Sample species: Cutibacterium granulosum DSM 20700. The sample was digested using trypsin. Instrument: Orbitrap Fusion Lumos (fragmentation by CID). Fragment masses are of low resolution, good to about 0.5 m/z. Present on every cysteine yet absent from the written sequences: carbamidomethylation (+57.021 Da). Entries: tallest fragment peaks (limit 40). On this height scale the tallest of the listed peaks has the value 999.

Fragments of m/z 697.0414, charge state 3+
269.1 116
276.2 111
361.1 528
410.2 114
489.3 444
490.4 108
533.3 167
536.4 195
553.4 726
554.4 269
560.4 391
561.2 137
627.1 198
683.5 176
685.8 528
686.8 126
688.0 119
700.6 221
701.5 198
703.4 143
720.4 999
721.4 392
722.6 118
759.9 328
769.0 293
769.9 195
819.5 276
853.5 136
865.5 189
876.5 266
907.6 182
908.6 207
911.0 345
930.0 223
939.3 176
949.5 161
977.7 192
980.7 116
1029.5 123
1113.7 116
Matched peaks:
* 361.1 = y3
* 410.2 = y7++
* 489.3 = y4
* 490.4 = y4 M+1
* 536.4 = b5-NH3
* 553.4 = b5
* 554.4 = b5 M+1
* 560.4 = y5
* 561.2 = y5 M+1
* 627.1 = b12-H2O++
* 683.5 = b6-NH3
* 685.8 = b13++
* 700.6 = b6
* 703.4 = y6-NH3
* 720.4 = y6
* 721.4 = y6 M+1
* 759.9 = y14-H2O++
* 769.0 = y14++
* 819.5 = y7
* 876.5 = y8
* 908.6 = b17++
* 939.3 = y17++
Best candidate: IVLNIFPSIDTGVCAQSVR 0.99
Mods: only the fixed ones
Chemical formula: C92H153N25O28S
Calculated mass: 2088.1038 Da
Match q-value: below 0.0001
Protein match: Thiol peroxidase (tpx, U1GFK4)
Organism: Cutibacterium granulosum
Observed mass: 2088.102 Da
Order not fixed by the main ion series: I1-V2, L3-I5, P7-T11, V18-R19